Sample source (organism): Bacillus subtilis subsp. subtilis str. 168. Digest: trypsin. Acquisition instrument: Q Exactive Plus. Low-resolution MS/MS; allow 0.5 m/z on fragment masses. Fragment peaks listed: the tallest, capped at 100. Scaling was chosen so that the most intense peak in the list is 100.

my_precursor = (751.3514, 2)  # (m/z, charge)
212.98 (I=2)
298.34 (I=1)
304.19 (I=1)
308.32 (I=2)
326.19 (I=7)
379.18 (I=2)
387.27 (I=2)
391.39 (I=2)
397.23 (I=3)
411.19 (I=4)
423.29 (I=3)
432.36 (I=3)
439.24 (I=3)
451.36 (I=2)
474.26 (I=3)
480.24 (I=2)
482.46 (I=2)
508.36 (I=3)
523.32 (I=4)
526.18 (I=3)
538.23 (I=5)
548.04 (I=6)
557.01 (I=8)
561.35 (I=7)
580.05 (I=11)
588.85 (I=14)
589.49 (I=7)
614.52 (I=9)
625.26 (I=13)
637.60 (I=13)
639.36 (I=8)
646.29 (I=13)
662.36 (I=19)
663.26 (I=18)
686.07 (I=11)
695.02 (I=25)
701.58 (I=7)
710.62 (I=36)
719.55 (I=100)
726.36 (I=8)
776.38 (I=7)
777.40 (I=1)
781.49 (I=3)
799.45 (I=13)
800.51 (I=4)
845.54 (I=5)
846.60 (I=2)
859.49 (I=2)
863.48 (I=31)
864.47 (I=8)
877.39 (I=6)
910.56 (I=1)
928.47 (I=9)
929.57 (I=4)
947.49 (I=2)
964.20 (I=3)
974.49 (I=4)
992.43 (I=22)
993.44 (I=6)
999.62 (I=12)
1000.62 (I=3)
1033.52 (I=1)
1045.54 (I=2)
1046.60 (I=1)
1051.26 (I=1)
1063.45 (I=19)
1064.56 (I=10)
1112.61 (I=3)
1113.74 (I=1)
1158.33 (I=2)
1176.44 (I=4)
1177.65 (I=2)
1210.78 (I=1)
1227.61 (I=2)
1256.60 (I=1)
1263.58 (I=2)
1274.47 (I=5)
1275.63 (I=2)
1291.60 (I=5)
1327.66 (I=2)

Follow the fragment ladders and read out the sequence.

The precursor ion at m/z 751.3514 carries charge 2+, so its neutral mass is 1500.688 Da.

Reading the y ions from the C-terminus, with water plus a proton (19.018) as the start:
y2 304.19: +285.17 = a mass that would fit E + R, or V + W
y4 538.23: +234.04 = a mass that would fit A + Y, or F + S, or H + P, or M(+15.99) + S
y5 625.26: +87.03 = S
y6 726.36: +101.10 = T
y7 863.48: +137.12 = H
y8 992.43: +128.95 = E
y9 1063.45: +71.02 = A
y10 1176.44: +112.99 = L/I
y11 1291.60: +115.16 = D
MH+ - last y ion: 210.10 = a mass that would fit L/I + P

Here is the b series, read from the N-terminus and starting from a proton (1.007):
b? 326.19: +325.18 = a gap (residues unknown)
b? 439.24: +113.05 = L/I
b? 639.36: +200.12 = a mass that would fit A + E, or L/I + S, or T + V
b? 776.38: +137.02 = H
b? 877.39: +101.01 = T
b? 1327.66: +450.27 = a gap (residues unknown)
Whole peptide (MH+, less water) minus the last b ion: 156.02 = R

The complement of y 304.19 lies 129.15 from b 1327.66: E

What the steps support is (210.10 Da)DLAEHTS(234.04 Da)ER; they leave the rest open. L is written for L/I.

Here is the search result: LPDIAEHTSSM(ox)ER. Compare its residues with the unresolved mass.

Gap 210.10 -> LP (210.137)
Gap 234.04 -> SM(ox) (234.067)
Its calculated mass is 1500.688 Da, and the precursor gives 1500.688.

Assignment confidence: confident, 99%
Explained peaks: y2 = 304.19 | y4 = 538.23 | y5 = 625.26 | y6 = 726.36 | y7 = 863.48 | y7++ = 432.36 | y8 = 992.43 | y9 = 1063.45 | y10 = 1176.44 | y10++ = 588.85 | y11 = 1291.60 | y11++ = 646.29 | y12++ = 695.02 | b3 = 326.19 | b4 = 439.24 | b6 = 639.36 | b7 = 776.38 | b8 = 877.39 | b12 = 1327.66 | y8-H2O = 974.49 | y10-H2O++ = 580.05 | y11-NH3 = 1274.47 | y12-H2O++ = 686.07 | b3-H2O = 308.32 | b8-H2O = 859.49 | b10-H2O = 1033.52 | a4 = 411.19 | a5 = 482.46 | b7 isotope = 777.40 | y7 isotope = 864.47 | y8 isotope = 993.44 | y9 isotope = 1064.56 | y11-NH3 isotope = 1275.63